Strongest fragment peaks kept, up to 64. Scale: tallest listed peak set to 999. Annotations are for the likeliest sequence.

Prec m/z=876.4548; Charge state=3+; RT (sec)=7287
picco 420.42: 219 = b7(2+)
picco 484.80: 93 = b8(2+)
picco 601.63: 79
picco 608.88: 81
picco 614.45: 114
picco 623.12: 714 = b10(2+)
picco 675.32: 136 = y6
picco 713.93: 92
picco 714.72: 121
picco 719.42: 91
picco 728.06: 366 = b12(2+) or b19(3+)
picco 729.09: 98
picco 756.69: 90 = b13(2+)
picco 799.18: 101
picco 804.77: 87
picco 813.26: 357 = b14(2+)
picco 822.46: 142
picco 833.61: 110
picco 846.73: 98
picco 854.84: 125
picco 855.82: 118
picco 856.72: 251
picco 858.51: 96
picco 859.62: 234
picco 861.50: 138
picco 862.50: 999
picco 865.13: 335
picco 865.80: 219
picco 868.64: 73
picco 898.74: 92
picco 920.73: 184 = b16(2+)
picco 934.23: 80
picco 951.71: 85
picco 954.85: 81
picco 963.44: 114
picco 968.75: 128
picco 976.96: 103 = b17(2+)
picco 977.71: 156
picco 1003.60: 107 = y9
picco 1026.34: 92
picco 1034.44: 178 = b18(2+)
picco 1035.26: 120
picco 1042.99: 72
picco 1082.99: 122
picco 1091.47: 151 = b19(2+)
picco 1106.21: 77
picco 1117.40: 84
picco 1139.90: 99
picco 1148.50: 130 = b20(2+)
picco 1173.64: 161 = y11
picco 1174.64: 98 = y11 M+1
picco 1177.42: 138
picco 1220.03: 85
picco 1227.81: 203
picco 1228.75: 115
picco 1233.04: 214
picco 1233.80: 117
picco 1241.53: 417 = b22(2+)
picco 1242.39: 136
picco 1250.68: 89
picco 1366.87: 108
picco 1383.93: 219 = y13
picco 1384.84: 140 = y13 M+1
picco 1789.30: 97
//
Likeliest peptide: (+43.01)-IARAIRDEFEPIGLNTLNNNGEK - fair
Precursor neutral mass: 2626.343 Da

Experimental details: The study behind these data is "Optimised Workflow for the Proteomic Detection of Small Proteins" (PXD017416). In terms of species, the sample is from Bacillus subtilis subsp. subtilis str. 168. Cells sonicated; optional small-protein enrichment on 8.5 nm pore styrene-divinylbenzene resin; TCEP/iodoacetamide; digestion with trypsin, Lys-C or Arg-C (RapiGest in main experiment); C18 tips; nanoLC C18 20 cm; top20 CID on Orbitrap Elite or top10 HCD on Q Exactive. The sample: strain: 168 trp+; material: cells; extract: Lys-C digest; method: LTQ Orbitrap Elite, CID. Proteolytic enzyme: trypsin. Note that fragmentation was by CID. MS2 resolution: low (0.5 m/z tolerance).